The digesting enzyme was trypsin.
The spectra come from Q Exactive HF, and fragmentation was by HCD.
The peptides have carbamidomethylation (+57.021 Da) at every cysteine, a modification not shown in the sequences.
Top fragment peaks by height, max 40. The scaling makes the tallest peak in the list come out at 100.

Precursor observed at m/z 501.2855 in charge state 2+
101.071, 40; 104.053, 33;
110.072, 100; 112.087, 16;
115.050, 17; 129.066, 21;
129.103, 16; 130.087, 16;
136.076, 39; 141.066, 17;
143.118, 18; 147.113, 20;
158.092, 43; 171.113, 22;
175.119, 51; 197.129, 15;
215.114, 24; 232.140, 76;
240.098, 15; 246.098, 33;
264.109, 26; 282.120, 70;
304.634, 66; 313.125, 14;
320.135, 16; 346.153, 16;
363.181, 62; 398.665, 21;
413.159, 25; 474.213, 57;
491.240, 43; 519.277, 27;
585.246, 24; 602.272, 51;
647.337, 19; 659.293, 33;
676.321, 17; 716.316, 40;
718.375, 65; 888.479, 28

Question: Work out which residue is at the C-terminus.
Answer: K (lysine).

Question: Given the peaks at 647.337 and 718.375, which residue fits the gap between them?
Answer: The interval measures 71.038 and matches alanine (A), residue mass 71.037.

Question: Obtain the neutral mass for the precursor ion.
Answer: 1000.556 Da. Working: subtract the proton mass 1.00728 from the m/z, then multiply by 2.

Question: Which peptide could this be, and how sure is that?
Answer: LGIAQGDTVK - 99%

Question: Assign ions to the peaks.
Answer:
147.11,y1
519.28,y5
647.34,y6
718.38,y7
888.48,y9
171.11,b2
129.10,y1-H2O
130.09,y1-NH3
143.12,a2
101.07,immonium Q